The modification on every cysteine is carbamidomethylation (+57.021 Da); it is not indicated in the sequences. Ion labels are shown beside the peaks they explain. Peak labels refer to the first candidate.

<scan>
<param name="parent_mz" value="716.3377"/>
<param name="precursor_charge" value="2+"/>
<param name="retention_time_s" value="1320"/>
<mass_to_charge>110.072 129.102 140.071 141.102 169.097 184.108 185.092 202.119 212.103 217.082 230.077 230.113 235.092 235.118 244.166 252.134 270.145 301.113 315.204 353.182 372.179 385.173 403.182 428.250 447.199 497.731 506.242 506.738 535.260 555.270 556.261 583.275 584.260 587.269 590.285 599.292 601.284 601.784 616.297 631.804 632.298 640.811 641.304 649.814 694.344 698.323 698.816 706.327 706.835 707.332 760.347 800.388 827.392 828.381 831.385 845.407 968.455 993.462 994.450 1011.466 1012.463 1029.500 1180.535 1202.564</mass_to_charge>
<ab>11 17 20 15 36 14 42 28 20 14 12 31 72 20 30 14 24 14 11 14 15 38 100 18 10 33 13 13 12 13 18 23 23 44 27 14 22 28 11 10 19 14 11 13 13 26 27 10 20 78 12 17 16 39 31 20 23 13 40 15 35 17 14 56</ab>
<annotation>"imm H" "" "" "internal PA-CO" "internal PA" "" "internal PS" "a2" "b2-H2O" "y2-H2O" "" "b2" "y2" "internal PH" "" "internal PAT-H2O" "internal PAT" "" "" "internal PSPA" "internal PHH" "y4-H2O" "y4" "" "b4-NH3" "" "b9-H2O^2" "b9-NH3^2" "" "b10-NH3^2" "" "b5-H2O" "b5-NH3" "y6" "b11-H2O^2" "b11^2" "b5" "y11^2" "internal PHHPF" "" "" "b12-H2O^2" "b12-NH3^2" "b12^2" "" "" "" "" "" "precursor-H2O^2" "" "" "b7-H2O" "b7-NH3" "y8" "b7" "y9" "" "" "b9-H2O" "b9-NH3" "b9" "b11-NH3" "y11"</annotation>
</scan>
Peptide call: QTPHHPFPSPATD
Confidence in the match: confident
Monoisotopic mass: 1430.6579 Da
Precursor mass error: +2.1 ppm
Share of listed intensity explained: 73%
Bond coverage: 7 of 12
Protein match: Breast cancer anti-estrogen resistance protein 1 (BCAR1, P56945)
Position in protein: 151-163
Precursor neutral mass: 1430.661 Da
Stretches of unproven order: Q1-T2, P3-H4, P6-F7, P8-S9, P10-A11

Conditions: The sample was sourced from Homo sapiens. Recorded for this sample: strain: HUVEC; material: endothelial cell lysate immunoprecipitate; treatment: untreated; time: 0 min; method: nanoLC-MS/MS Q Exactive, label-free DDA. These are HCD spectra.